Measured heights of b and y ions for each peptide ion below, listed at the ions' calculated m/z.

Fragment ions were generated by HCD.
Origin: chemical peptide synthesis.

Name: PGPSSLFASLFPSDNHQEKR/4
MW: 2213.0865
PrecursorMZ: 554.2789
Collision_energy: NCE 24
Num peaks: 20
175.119 4 y1
303.214 3 y2
339.166 3 b4
370.848 14 y9+++
406.212 3 y6++
419.871 7 y10+++
507.242 2 y8++
539.282 13 b6
555.768 100 y9++
629.302 60 y10++
685.844 9 y11++
686.351 23 b7
687.345 6 y18+++
729.360 25 y12++
757.388 7 b8
764.879 15 y13++
838.413 2 y14++
844.420 10 b9
957.504 8 b10
1110.529 1 y9

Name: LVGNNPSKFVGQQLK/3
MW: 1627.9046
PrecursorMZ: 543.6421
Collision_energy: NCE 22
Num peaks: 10
213.160 15 b2
479.261 2 b9++
528.795 1 b10++
566.330 4 y10++
573.336 8 y5
623.351 2 y11++
672.404 2 y6
680.373 2 y12++
708.883 100 y13++
758.418 18 y14++

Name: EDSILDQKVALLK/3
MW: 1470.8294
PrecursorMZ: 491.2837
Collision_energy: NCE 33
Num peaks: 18
147.113 30 y1
245.077 6 b2
260.197 20 y2
332.109 3 b3
336.244 3 y6++
373.281 8 y3
400.274 20 y7++
444.318 21 y4
457.787 45 y8++
514.329 100 y9++
543.386 23 y5
570.871 12 y10++
614.387 13 y11++
671.481 17 y6
671.901 4 y12++
799.540 8 y7
914.567 15 y8
1027.651 8 y9

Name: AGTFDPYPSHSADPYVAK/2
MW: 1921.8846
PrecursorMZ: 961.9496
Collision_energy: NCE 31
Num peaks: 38
147.113 12 y1
218.150 32 y2
230.114 15 b3
317.218 18 y3
480.282 3 y4
492.209 20 b5
494.248 6 y9++
537.764 2 y10++
577.334 100 y5
586.291 44 y11++
589.262 4 b6
667.822 7 y12++
673.786 3 b13++
692.361 5 y6
716.349 44 y13++
722.312 5 b14++
752.325 19 b7
763.398 5 y7
773.862 5 y14++
803.844 5 b15++
847.396 2 y15++
850.430 17 y8
853.378 3 b16++
897.920 1 y16++
926.431 4 y17++
936.410 3 b9
987.489 9 y9
1073.469 6 b10
1074.521 8 y10
1160.501 1 b11
1171.574 61 y11
1231.538 3 b12
1334.638 6 y12
1346.565 37 b13
1431.690 30 y13
1546.717 3 y14
1606.681 4 b15
1705.749 3 b16

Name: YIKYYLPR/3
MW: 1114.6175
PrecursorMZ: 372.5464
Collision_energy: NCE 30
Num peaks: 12
136.589 6 y2++
175.119 55 y1
272.172 100 y2
277.155 4 b2
385.256 21 y3
405.250 6 b3
420.242 12 y6++
548.319 24 y4
568.313 15 b4
711.382 48 y5
731.376 7 b5
839.477 4 y6

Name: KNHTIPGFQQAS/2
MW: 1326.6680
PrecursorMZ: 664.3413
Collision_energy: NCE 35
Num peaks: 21
106.050 24 y1
177.087 20 y2
243.145 17 b2
305.146 13 y3
346.198 1 b6++
374.709 5 b7++
380.204 20 b3
433.204 5 y4
448.243 30 b8++
481.252 22 b4
512.272 28 b9++
594.336 100 b5
611.820 4 b11++
691.389 3 b6
734.347 53 y7
748.410 11 b7
847.431 3 y8
895.478 21 b8
1023.537 18 b9
1151.596 2 b10
1199.580 3 y11

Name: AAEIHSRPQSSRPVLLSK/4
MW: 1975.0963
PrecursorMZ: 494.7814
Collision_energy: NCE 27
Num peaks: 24
143.081 27 b2
147.113 12 y1
234.145 5 y2
272.124 22 b3
383.204 3 b7++
385.208 3 b4
404.575 1 y11+++
440.897 3 b12+++
456.609 2 y12+++
473.248 1 b13+++
485.619 30 y13+++
522.267 3 b5
531.306 87 y14+++
543.966 2 b15+++
569.000 57 y15+++
581.660 6 b16+++
610.671 17 b17+++
612.015 100 y16+++
635.694 35 y17+++
656.434 2 y6
727.926 4 y13++
796.455 3 y14++
815.445 1 b15++
871.987 1 b16++